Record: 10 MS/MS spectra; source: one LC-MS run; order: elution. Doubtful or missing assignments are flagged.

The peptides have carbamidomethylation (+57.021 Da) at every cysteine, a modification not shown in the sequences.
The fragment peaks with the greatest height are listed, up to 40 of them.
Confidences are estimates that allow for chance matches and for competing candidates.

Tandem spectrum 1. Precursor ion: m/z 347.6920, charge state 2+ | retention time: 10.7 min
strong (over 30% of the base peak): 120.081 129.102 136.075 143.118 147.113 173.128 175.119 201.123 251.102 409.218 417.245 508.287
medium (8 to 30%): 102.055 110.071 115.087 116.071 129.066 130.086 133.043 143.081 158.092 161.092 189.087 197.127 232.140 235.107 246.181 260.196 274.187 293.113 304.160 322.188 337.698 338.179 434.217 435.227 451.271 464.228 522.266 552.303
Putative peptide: no reliable match

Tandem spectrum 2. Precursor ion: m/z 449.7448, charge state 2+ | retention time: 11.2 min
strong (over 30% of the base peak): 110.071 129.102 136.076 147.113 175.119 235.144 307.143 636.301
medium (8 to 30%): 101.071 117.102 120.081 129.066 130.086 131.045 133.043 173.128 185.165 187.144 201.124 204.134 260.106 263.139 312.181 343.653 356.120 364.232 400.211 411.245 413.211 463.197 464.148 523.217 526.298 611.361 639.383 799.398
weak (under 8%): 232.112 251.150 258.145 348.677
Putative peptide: HLESWVK, less likely, 20% or MGALHELK, less likely, 15%
Peak labels (first sequence): Imm-H at 110.071, y1-H2O at 129.102, y1 at 147.113, y1-NH3 at 130.086, b2 at 251.150

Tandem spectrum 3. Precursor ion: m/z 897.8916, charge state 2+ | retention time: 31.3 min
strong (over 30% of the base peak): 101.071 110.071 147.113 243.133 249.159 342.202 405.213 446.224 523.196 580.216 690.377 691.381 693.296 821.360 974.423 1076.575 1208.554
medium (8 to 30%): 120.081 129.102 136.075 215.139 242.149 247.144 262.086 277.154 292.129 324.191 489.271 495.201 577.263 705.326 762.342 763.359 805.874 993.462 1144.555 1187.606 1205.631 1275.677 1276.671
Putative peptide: no peptide assigned

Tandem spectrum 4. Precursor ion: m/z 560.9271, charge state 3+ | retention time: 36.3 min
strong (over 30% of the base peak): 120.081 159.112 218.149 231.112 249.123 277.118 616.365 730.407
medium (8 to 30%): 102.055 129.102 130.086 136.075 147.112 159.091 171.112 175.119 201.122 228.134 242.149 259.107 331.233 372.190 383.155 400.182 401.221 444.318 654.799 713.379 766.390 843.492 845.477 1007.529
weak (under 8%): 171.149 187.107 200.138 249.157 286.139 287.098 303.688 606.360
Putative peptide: SVWGEDAMEFKPER, less likely, 35%
Peak labels: a2 at 159.112, Imm-F at 120.081, Imm-W at 159.091, y3 at 401.221, y11^2+ at 654.799, Imm-E at 102.055, y1 at 175.119, b2 at 187.107

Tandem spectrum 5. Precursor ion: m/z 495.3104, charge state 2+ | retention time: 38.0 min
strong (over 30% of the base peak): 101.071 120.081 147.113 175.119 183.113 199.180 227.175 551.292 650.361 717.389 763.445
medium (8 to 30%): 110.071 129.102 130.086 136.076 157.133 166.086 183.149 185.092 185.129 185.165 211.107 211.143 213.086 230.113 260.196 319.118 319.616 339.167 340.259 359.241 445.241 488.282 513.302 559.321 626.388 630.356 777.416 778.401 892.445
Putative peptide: LILVGVGYR, more likely than not, 75%
Peak labels: a2 at 199.180, y7 at 763.445, b2 at 227.175, y5 at 551.292, y6 at 650.361, y1 at 175.119, Imm-Y at 136.076, b3 at 340.259

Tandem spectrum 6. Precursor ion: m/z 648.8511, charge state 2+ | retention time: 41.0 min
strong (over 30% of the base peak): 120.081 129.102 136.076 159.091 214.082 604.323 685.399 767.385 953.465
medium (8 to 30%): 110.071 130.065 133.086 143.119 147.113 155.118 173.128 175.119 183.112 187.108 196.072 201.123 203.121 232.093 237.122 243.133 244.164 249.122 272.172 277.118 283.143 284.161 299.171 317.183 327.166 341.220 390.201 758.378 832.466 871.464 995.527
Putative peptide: VTTYFPSVNLR, highly likely, 95%
Bond coverage: 5 of 10
Peak labels: Imm-F at 120.081, y6 at 685.399, Imm-Y at 136.076, a2 at 173.128, y1 at 175.119, y7 at 832.466, b2 at 201.123, b3-H2O at 284.161, b2-H2O at 183.112, y8 at 995.527
Further peaks fit a co-eluting peptide: GSSIWYGCVLR, 2+, precursor 649.32. Ions: b3 at 232.093, y5 at 604.323, y6 at 767.385, y7 at 953.465

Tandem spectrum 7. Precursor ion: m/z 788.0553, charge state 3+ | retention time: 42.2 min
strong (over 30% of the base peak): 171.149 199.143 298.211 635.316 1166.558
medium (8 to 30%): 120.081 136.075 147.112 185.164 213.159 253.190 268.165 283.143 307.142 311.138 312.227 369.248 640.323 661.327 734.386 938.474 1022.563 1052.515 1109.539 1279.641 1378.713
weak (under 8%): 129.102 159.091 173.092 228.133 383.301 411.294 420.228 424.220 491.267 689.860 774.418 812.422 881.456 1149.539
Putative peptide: unidentified

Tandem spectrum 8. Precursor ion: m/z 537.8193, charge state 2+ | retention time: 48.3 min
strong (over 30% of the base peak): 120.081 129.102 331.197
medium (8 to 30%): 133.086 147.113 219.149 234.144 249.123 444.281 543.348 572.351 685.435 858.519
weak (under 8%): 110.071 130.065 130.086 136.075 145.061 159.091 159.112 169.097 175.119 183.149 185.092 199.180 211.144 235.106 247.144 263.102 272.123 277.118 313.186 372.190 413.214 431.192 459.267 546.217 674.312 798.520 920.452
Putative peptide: EFLLLQGVR, highly likely, 90%
Bond coverage: 5 of 8
Peak labels: Imm-F at 120.081, y5 at 572.351, a2 at 249.123, y6 at 685.435, y4 at 459.267, y1 at 175.119, b2 at 277.118, y7 at 798.520, b3-H2O at 372.190
Further peaks fit a co-eluting peptide: FVKPAFDDFVLPSK, 3+, precursor 537.29. Ions: y1 at 147.113, y2 at 234.144, b2 at 247.144, y3 at 331.197, y4 at 444.281, y5 at 543.348, b8 at 920.452

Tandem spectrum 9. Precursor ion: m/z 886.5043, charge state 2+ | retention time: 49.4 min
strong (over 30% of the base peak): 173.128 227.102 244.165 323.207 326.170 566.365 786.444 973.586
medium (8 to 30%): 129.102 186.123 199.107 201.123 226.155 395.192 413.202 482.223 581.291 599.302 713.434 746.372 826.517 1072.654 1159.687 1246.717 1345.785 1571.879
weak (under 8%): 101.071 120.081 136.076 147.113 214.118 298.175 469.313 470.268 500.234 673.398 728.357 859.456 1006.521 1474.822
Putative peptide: unassigned

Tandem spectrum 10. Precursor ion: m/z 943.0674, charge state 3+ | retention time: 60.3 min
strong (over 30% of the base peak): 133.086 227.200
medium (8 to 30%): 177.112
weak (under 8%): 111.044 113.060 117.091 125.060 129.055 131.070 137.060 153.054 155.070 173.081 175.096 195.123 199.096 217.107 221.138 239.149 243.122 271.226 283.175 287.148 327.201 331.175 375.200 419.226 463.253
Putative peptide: no confident match

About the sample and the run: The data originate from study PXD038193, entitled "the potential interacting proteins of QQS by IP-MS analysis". The sample analysed here came from Arabidopsis thaliana. Conditions of this sample: material: anthers; time: flower stage 12-15; genotype: wild type; extract: anti-FLAG immunoprecipitation. Protein digestion was performed with trypsin. Acquired on LTQ with HCD.